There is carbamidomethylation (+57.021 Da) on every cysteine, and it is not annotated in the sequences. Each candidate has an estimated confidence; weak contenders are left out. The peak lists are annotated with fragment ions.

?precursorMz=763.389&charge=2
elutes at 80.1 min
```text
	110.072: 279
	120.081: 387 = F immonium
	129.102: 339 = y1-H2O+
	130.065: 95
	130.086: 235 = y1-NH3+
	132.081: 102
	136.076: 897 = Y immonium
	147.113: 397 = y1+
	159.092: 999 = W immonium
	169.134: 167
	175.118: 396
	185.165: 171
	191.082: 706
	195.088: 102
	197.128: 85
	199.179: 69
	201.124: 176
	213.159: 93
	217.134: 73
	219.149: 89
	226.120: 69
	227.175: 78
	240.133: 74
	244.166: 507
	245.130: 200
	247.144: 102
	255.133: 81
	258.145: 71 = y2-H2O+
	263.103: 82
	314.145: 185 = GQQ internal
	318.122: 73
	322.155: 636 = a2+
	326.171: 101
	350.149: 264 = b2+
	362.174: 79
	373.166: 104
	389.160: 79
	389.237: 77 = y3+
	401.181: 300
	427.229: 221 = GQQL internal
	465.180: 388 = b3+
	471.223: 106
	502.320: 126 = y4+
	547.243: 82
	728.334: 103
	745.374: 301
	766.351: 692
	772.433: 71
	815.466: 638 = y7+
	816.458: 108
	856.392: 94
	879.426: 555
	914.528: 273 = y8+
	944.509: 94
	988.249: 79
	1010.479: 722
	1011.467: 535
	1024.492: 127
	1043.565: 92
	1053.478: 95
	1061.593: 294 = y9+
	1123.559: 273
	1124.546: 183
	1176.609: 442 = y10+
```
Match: YWDFVGQQLLEK, secure
Backbone bonds with an ion: 7 of 11
From protein: Protein farnesyltransferase/geranylgeranyltransferase type-1 subunit alpha (551732, A0A7M7TFR5)
Residues: 309-320
Protein's organism: Apis mellifera
Precursor neutral mass: 1524.763 Da

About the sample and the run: Sample source (organism): Apis mellifera. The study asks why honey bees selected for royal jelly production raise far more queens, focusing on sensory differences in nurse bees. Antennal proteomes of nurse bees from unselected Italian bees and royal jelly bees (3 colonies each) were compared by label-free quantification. Proteins were digested with trypsin. The instrument used was Q Exactive.